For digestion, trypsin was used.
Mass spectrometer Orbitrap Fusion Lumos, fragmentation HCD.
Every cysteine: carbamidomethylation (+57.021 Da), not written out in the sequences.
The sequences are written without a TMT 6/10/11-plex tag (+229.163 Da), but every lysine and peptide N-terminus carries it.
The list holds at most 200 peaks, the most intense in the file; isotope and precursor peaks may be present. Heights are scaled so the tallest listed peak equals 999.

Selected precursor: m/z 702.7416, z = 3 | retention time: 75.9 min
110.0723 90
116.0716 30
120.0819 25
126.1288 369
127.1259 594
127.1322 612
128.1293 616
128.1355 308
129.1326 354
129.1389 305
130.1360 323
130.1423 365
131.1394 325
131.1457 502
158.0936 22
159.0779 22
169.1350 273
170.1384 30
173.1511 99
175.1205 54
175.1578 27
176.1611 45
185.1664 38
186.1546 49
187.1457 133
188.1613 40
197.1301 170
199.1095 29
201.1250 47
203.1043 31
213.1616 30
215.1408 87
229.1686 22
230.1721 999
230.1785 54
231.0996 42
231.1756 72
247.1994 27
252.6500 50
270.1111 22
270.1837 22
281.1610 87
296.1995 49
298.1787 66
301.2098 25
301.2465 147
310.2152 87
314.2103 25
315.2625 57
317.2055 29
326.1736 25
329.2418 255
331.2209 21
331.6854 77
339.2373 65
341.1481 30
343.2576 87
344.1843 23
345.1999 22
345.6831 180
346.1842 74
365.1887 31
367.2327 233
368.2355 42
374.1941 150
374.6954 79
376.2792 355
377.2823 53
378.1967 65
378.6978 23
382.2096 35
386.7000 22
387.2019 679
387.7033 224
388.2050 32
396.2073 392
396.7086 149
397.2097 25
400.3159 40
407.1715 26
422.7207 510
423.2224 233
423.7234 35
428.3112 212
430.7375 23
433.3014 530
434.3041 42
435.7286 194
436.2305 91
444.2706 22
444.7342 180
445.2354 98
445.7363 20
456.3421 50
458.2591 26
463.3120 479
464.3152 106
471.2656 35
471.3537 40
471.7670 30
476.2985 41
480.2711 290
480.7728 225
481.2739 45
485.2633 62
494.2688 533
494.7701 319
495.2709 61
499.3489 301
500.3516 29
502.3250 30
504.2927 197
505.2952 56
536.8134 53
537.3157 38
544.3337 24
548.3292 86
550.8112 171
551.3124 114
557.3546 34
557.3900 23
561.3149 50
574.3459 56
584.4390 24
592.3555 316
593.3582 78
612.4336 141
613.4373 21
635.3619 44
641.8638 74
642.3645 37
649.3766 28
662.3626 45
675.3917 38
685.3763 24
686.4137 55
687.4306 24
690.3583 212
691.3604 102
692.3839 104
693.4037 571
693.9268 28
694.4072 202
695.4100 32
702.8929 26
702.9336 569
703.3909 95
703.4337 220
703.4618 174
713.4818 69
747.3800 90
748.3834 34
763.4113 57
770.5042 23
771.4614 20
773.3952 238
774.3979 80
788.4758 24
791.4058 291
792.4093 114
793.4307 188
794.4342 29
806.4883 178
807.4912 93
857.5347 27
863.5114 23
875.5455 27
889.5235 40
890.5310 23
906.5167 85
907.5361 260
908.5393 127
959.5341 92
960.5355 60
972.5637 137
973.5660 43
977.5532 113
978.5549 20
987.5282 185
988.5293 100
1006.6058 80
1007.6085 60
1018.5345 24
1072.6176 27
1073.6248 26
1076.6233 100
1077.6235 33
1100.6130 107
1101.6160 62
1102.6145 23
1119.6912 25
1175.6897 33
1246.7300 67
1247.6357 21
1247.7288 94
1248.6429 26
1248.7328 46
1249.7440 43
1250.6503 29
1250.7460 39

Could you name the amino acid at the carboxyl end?
K = lysine.

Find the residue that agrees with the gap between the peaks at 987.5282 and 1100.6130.
Observed difference: 113.0848. Matching residue: leucine or isoleucine (L/I). Residue mass: 113.0841.

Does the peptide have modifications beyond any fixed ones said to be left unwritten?
None to report.

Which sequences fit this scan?
HHGETPVLVTLTESK
Reliability: 0.99

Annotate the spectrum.
- 230.1721: tag ion
- 387.2019: b(5)-H2O(2+)
- 128.1293: reporter ion
- 127.1322: reporter ion
- 127.1259: reporter ion
- 693.4037: y(4)
- 494.2688: b(7)(2+)
- 131.1457: reporter ion
- 463.3120: y(2)
- 396.2073: b(5)(2+)
- 126.1288: reporter ion
- 130.1423: reporter ion
- 376.2792: y(1)
- 129.1326: reporter ion
- 131.1394: reporter ion
- 130.1360: reporter ion
- 494.7701: b(7)(2+) isotope
- 592.3555: y(3)
- 128.1355: reporter ion
- 129.1389: reporter ion
- 791.4058: b(5)
- 169.1350: PV-CO internal
- 907.5361: y(6)
- 773.3952: b(5)-H2O
- 367.2327: b(1)
- 387.7033: b(5)-H2O(2+) isotope
- 690.3583: b(4)
- 694.4072: y(4) isotope
- 504.2927: b(2)
- 435.7286: b(6)-H2O(2+)
- 987.5282: b(7)
- 345.6831: b(4)(2+)
- 444.7342: b(6)(2+)
- 806.4883: y(5)
- 550.8112: b(8)(2+)
- 197.1301: PV internal
- 396.7086: b(5)(2+) isotope
- 187.1457: TL-CO internal
- 908.5393: y(6) isotope
- 551.3124: b(8)(2+) isotope
- 792.4093: b(5) isotope
- 1100.6130: b(8)
- 464.3152: y(2) isotope
- 691.3604: b(4) isotope
- 988.5293: b(7) isotope
- 445.2354: TLTE internal
- 807.4912: y(5) isotope
- 959.5341: a(7)
- 436.2305: b(6)-H2O(2+) isotope
- 110.0723: imm H
- 281.1610: b(3)(2+)
- 215.1408: TL internal
- 310.2152: PVL internal
- 774.3979: b(5)-H2O isotope
- 1006.6058: y(7)
- 593.3582: y(3) isotope
- 346.1842: b(4)(2+) isotope
- 641.8638: b(10)-H2O(2+)
- 231.1756: tag ion isotope
- 298.1787: TPV internal
- 339.2373: a(1)
- 1101.6160: b(8) isotope
- 485.2633: b(7)-H2O(2+)
- 495.2709: b(7)(2+) 2nd isotope
- 1007.6085: y(7) isotope
- 960.5355: a(7) isotope
- 763.4113: a(5)
- 505.2952: b(2) isotope
- 574.3459: y(3)-H2O
- 377.2823: y(1) isotope
- 561.3149: b(3)
- 252.6500: b(2)(2+)
- 296.1995: LVT-H2O internal
- 201.1250: VT internal
- 662.3626: a(4)
- 368.2355: b(1) isotope
- 231.0996: ET internal
- 476.2985: a(2)
- 889.5235: y(6)-H2O
- 675.3917: y(4)-H2O
- 185.1664: VL-CO internal
- 642.3645: b(10)-H2O(2+) isotope
- 388.2050: b(5)-H2O(2+) 2nd isotope
- 695.4100: y(4) 2nd isotope
- 203.1043: ET-CO internal
- 213.1616: VL internal
- 170.1384: PV-CO internal isotope
- 199.1095: TP internal
- 1072.6176: a(8)
- 1073.6248: a(8) isotope
- 326.1736: LTE-H2O internal
- 314.2103: LVT internal
- 1119.6912: y(8)
- 397.2097: b(5)(2+) 2nd isotope
- 788.4758: y(5)-H2O
- 344.1843: LTE internal
- 1102.6145: b(8) 2nd isotope
- 890.5310: y(6)-H2O isotope

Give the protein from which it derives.
Xanthine dehydrogenase (Dhaf_3138, B8G0A0), residues 123 to 137.

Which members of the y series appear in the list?
y1, y2, y3, y4, y5, y6, y7 and y8.

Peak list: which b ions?
b1, b2, b3, b4, b5, b6, b7 and b8.

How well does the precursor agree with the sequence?
The computed m/z is 702.7368; the error is therefore +6.8 ppm.